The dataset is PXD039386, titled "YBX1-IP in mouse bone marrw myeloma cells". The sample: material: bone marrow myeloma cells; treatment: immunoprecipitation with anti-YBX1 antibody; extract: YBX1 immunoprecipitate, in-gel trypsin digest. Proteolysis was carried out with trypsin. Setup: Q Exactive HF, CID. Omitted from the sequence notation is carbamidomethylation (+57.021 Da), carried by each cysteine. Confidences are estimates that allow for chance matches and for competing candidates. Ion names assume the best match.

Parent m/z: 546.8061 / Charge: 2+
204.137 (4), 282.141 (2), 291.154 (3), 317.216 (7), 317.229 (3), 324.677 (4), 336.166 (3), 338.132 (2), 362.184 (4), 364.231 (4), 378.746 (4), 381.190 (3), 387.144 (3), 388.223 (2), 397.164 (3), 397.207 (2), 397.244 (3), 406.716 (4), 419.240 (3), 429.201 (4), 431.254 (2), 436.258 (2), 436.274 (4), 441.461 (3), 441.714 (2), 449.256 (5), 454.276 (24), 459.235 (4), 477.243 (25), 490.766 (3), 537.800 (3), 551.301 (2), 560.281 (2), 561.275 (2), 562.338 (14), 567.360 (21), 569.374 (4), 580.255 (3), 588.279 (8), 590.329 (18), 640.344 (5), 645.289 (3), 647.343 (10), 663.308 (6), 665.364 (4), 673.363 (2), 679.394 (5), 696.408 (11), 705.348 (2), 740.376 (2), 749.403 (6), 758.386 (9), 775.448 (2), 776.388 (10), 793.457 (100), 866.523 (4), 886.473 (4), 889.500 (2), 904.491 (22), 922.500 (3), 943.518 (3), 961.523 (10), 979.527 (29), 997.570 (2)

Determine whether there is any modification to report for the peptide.
No modifications to list.

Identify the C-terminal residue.
Residue: lysine (K).

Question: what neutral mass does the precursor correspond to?
Taking the proton mass 1.00728 off the m/z and then multiplying by 2 gives 1091.598 Da.

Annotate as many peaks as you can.
y2 (204.137), b3-18 (282.141), y3 (317.216), internal LHL (364.231), y7-18^2+ (388.223), b4 (397.207), y4 (454.276), internal PELH (477.243), p-18^2+ (537.800), y5 (567.360), internal PELHL (590.329), y6 (696.408), b7-18 (758.386), y7-18 (775.448), b7 (776.388), y7 (793.457), y8-18 (904.491), y8 (922.500), y9-18 (961.523), y9 (979.527)

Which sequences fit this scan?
{"LGEPELHLGK": 0.99}

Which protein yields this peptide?
Involucrin (Ivl, P48997), residues 384 to 393; number of other genes with the same peptide: 3.

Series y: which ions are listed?
y2, y3, y4, y5, y6, y7, y8 and y9.